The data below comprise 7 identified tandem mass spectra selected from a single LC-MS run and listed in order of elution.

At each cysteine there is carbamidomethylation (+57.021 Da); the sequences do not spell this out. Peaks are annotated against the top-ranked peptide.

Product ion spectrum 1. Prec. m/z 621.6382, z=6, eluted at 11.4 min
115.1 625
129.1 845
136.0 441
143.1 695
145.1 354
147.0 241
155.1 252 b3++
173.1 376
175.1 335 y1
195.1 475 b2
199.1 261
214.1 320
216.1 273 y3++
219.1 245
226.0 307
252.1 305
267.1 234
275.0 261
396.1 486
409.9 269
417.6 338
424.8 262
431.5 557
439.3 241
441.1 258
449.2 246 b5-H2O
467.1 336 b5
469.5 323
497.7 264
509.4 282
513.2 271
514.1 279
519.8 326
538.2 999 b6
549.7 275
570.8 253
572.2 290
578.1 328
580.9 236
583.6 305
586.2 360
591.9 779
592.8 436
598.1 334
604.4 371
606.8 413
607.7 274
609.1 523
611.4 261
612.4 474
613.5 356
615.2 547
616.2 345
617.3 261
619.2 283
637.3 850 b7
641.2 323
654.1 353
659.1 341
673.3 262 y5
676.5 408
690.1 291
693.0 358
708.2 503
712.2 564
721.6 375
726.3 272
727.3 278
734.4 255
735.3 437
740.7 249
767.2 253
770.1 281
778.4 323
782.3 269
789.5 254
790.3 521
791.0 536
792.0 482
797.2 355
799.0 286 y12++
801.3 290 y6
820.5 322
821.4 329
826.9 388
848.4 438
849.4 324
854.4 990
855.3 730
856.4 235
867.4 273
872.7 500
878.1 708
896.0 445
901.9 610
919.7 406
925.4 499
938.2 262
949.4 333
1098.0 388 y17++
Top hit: GHNTGAVATAAAAATAGHTQQQLQQQHHHQNQQQR (very high, 99%)
Modified residues: none
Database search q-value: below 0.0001

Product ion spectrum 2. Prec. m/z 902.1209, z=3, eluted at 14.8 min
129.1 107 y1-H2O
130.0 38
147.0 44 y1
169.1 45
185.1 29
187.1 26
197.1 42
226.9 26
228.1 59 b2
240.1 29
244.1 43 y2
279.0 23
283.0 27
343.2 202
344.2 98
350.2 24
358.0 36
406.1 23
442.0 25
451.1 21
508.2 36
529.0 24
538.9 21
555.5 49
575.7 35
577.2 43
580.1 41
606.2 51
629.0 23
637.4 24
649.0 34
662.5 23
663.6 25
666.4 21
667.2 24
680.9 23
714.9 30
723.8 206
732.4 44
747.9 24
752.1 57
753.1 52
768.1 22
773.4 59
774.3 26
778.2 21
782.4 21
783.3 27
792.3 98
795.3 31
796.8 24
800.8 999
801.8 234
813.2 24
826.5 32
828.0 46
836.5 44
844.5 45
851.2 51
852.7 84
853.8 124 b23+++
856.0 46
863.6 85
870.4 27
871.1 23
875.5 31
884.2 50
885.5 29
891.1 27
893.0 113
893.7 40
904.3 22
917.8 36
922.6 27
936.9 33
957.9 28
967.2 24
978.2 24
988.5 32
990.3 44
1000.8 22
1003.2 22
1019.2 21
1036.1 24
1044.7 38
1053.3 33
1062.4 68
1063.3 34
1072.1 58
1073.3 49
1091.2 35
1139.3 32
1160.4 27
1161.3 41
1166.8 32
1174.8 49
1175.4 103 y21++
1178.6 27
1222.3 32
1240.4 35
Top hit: VQKPEPWYSGTSSSHNSQPLLHPK (very high, 99%)
Modified residues: none
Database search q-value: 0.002

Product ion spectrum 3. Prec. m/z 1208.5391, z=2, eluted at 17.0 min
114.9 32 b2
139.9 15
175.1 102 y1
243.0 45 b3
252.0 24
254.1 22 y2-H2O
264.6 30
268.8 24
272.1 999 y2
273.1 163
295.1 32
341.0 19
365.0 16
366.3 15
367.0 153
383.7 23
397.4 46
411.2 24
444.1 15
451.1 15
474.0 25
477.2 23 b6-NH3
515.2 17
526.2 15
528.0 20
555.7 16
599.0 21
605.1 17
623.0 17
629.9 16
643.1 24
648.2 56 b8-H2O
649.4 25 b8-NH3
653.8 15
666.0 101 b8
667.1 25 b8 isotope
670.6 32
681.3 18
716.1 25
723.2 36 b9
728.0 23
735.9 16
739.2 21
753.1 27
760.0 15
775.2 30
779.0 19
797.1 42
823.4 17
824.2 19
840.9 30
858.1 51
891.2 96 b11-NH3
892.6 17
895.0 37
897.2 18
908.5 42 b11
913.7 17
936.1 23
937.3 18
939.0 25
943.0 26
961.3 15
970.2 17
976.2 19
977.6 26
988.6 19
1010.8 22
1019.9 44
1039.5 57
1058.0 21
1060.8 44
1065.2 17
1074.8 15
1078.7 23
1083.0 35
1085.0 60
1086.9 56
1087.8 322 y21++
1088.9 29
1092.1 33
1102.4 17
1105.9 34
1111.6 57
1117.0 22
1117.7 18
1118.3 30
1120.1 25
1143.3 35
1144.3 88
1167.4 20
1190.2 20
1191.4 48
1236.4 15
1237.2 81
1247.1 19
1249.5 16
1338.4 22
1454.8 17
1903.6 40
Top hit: GGQPGPDGGGQPGAYTYQFHGDPR (very high, 99%)
Modified residues: none
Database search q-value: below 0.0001

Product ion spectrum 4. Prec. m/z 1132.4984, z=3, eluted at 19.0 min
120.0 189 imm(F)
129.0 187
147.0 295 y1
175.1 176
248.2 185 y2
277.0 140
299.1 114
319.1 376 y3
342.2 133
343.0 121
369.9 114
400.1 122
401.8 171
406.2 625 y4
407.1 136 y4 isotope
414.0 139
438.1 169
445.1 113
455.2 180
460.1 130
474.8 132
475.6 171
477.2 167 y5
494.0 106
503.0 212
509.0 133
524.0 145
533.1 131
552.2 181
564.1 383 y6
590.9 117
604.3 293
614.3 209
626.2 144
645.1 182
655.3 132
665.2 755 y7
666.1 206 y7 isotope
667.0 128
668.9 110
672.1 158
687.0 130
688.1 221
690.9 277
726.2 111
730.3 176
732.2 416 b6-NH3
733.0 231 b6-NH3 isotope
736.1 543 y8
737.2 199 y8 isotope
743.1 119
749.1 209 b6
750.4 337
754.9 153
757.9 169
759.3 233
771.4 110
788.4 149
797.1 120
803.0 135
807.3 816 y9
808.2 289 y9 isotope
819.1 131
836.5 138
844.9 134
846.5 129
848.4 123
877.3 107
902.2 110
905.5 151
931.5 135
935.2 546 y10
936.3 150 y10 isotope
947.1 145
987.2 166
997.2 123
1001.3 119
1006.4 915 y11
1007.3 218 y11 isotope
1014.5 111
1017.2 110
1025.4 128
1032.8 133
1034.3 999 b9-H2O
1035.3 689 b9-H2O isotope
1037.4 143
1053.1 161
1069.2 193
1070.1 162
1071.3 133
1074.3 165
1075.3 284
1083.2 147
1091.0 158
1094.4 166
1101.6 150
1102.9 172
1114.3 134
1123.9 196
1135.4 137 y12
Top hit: QQSQNYSESSFVDTSGDQGNTEAQAATSASATK (high, 90%)
Modified residues: none
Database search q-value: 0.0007

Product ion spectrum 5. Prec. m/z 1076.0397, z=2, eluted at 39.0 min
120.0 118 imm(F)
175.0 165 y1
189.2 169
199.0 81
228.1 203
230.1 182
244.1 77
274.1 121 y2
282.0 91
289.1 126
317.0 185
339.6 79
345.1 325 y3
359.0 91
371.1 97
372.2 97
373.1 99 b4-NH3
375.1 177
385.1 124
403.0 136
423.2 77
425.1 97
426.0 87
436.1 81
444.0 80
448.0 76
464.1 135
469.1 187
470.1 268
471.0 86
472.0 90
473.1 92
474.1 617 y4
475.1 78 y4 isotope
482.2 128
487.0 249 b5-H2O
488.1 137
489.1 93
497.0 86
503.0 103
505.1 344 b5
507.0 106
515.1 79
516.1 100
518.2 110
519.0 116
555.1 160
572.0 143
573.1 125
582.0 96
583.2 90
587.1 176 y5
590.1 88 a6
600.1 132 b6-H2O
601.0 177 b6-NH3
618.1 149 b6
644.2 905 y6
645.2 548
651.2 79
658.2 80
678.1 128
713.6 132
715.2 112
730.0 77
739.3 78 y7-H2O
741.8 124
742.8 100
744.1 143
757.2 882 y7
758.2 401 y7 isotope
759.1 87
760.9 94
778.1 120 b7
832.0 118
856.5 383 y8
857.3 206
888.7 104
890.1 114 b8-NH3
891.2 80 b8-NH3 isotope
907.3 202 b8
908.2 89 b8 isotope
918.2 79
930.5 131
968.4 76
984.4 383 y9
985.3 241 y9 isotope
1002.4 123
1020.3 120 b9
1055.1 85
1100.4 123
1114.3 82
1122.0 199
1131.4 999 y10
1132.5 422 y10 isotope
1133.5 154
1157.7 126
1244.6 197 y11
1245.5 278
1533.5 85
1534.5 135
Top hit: TSSNDICEIFQVLGIEAVR (very high, 99%)
Modified residues: only the fixed ones
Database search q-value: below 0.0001

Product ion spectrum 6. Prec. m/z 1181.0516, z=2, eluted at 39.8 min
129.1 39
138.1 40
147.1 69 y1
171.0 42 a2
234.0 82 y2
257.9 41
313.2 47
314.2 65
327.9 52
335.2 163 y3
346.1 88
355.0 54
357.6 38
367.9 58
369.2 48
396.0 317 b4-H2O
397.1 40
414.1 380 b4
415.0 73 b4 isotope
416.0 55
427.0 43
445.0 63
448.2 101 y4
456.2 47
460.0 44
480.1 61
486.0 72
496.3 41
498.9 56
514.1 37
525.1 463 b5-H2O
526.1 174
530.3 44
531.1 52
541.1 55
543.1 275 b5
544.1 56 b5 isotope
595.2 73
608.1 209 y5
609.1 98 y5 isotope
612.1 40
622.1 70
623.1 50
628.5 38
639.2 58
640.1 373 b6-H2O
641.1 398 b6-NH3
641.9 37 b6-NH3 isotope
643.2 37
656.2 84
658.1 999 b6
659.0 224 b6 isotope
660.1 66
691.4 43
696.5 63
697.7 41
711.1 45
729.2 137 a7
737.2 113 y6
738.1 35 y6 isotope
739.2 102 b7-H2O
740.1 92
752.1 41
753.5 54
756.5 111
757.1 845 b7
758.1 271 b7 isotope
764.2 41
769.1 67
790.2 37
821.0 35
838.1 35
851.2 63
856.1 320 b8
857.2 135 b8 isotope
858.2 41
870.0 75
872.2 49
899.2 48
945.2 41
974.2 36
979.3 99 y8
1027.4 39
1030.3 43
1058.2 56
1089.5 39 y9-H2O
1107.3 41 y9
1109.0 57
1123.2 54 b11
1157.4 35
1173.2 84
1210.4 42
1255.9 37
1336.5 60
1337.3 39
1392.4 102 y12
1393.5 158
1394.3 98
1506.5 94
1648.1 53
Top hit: [Gln->pyro-Glu]-QSNTEDVVLGPMQELECLTSK (very high, 99%)
Modified residues: cyclisation to pyroglutamate on the N-terminus
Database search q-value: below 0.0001

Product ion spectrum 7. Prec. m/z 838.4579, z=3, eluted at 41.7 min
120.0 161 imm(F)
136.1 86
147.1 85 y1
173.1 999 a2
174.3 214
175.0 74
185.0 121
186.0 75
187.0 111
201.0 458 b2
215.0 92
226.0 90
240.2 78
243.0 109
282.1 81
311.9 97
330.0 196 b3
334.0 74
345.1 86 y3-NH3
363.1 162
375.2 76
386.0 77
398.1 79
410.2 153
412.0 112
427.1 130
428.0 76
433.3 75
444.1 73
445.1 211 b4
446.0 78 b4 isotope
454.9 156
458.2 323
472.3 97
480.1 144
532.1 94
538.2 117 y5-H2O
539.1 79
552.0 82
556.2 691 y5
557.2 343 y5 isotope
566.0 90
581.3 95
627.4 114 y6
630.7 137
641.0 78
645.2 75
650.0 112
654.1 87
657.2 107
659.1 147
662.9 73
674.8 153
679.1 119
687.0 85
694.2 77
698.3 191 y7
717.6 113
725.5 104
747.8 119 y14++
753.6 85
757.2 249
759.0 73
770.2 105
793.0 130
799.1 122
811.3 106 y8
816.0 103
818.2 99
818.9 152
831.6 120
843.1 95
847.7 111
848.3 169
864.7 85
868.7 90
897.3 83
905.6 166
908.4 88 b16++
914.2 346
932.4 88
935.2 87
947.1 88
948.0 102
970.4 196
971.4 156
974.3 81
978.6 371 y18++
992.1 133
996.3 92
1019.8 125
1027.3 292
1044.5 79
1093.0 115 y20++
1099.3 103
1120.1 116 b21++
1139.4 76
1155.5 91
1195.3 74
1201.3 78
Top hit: SLEDIFNTVLVQQNTLAAPPSKK (very high, 99%)
Modified residues: none
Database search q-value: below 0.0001

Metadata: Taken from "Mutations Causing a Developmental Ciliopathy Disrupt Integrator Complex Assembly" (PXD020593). The study's record names Drosophila melanogaster and Homo sapiens. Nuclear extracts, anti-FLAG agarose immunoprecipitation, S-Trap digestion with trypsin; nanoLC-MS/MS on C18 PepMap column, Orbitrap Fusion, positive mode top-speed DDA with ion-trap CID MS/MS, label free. The digest was prepared with trypsin. Spectrometer: Orbitrap Fusion. Fragments were measured at unit resolution, so match them within 0.5 m/z.